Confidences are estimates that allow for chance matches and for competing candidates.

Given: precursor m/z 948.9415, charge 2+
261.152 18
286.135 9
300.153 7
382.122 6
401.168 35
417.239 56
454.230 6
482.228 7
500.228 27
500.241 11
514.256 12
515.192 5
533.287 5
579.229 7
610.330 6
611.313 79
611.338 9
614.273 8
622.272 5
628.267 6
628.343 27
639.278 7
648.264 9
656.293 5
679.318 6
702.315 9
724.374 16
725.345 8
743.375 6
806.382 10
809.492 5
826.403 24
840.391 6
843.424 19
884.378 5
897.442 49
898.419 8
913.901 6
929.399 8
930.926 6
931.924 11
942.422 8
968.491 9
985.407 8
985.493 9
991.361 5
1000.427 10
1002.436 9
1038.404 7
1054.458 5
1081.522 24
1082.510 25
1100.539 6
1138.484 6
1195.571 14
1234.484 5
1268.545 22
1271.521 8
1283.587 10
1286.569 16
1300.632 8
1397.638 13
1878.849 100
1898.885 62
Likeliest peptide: DGLDVNSNNAATNPN(-nh3)GVNK (confidence 0.50); DGLDVNSNNAATNPNGVN(-nh3)K (confidence 0.10); DGLDVNSNNAATN(-nh3)PNGVNK (confidence 0.10); none of these (confidence 0.30)
Neutral mass: 1895.868 Da
Peak annotations for the leading candidate:
- y2, 261.152
- b3, 286.135
- b4, 401.168
- y4, 417.239
- b5-18, 482.228
- b5, 500.241
- y5, 514.256
- y6, 611.313
- b6, 614.273
- y7, 725.345
- y16^2, 806.382
- y8, 826.403
- y9, 897.442
- b9, 929.399
- y10, 968.491
- b10, 1000.427
- b11-17, 1054.458
- y11, 1082.510
- b13-18, 1268.545
- y13, 1283.587
- b13, 1286.569
- y14, 1397.638

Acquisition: organism=Flavobacterium johnsoniae. Experimental condition: medium: CYE medium. Protease: trypsin. Instrument | timsTOF Pro.